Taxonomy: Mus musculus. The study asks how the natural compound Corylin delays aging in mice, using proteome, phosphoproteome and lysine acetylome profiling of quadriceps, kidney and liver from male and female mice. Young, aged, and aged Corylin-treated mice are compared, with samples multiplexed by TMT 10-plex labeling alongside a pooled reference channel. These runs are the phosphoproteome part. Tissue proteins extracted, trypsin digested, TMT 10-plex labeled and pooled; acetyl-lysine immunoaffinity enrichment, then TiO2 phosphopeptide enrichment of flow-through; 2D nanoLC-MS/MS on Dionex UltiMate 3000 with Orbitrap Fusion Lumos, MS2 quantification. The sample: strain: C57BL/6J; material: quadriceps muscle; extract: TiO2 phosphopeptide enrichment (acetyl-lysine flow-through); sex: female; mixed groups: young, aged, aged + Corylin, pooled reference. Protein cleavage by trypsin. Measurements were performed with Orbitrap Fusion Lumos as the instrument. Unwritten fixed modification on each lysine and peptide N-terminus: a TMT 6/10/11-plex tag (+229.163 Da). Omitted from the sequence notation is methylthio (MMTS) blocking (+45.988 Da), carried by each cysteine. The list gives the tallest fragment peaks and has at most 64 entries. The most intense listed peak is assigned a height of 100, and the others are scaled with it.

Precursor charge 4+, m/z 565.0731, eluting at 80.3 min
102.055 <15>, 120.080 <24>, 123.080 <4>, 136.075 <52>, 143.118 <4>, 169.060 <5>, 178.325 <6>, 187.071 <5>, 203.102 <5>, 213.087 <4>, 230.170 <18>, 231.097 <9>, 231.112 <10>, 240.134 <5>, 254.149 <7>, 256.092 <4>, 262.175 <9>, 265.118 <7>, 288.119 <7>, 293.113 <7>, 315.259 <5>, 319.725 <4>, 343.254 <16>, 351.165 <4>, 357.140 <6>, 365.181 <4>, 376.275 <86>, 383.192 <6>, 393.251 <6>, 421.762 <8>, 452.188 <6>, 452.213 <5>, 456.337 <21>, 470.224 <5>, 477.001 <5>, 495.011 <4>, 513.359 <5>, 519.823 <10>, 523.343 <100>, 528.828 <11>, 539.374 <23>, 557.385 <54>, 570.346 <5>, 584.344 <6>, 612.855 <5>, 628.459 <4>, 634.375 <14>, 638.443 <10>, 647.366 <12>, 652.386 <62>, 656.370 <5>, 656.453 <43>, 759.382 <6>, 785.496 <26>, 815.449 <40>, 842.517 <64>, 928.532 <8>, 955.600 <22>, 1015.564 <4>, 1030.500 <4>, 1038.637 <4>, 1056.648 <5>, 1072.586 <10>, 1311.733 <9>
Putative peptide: ILTVEGLTEGSLYEFK 0.99
Error: -1.2 ppm
Explained intensity: 82%
Cleavages seen: 15 of 15
Species: Mus musculus
Precursor neutral mass: 2256.263 Da
Fragment assignments:
- immonium E, 102.055
- immonium F, 120.080
- immonium Y, 136.075
- int EG-H2O, 169.060
- int EG, 187.071
- int TE-CO, 203.102
- int TE-H2O, 213.087
- intact tag, 230.170
- int TE, 231.097
- y2++, 262.175
- int YE-CO, 265.118
- int TEG, 288.119
- int YE, 293.113
- a1, 315.259
- b1, 343.254
- y1, 376.275
- b2, 456.337
- y2, 523.343
- b3-H2O, 539.374
- b3, 557.385
- a4, 628.459
- y3-H2O, 634.375
- b4-H2O, 638.443
- y3, 652.386
- b4, 656.453
- b5, 785.496
- y4, 815.449
- b6, 842.517
- y5, 928.532
- b7, 955.600
- y6, 1015.564
- b8-H2O, 1038.637
- b8, 1056.648
- y7, 1072.586
- b11-H2O, 1311.733